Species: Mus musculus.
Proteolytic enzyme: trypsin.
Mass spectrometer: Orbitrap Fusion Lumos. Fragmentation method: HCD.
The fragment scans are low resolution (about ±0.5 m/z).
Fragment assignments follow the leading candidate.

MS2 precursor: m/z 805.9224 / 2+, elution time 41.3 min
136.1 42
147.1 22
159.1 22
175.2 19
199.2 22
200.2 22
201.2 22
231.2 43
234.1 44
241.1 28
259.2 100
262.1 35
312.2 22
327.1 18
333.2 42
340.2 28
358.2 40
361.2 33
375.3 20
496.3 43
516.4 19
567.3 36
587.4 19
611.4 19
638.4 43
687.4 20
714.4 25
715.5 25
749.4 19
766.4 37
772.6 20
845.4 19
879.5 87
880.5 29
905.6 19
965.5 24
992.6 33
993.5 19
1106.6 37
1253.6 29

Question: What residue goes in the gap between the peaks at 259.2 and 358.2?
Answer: The two peaks differ by 99.0; this matches valine (V), residue mass 99.1.

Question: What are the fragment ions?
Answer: 147.1 is y1 +K | 234.1 is y2 +S | 333.2 is y3 +V | 496.3 is y4 +Y | 567.3 is y5 +A | 638.4 is y6 +A | 766.4 is y7 +Q | 879.5 is y8 +L | 992.6 is y9 +I | 1106.6 is y10 +N | 1253.6 is y11 +F | 259.2 is b2 +EE | 358.2 is b3 +V | 845.4 is b7 | 749.4 is y7-17 | 241.1 is b2-18 | 340.2 is b3-18 | 714.4 is b6-18 | 231.2 is a2 | 136.1 is Y immonium | 880.5 is y8 M+1 | 993.5 is y9 M+1

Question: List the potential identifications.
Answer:
#1 EEVFNILQAAYVSK (firm)